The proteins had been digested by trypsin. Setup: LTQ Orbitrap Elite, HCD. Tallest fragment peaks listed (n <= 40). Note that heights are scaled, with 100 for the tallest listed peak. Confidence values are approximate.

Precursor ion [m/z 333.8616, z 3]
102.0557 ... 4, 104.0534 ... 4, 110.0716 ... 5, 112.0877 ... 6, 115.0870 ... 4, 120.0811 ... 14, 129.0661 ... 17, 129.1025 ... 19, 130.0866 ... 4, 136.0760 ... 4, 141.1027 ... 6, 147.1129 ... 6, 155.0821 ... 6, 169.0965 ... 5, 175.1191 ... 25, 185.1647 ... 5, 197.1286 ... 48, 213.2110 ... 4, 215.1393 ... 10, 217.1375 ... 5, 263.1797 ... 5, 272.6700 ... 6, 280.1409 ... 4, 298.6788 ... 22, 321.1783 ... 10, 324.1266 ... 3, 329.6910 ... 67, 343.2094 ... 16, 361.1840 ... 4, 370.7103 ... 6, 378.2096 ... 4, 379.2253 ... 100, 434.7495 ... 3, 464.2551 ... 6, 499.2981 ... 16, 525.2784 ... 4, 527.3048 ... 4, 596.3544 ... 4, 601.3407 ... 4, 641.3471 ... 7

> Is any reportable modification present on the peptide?
No reportable modification.

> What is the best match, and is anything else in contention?
EIVNNVRR
Posterior probability: 0.99

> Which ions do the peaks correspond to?
175.1191 -> y1 | 272.6700 -> y4^2 | 329.6910 -> y5^2 | 379.2253 -> y6^2 | 527.3048 -> y4-NH3 | 641.3471 -> y5-NH3 | 321.1783 -> y5-NH3^2 | 370.7103 -> y6-NH3^2 | 102.0557 -> a1 | 215.1393 -> a2 | 112.0877 -> imm R-NH3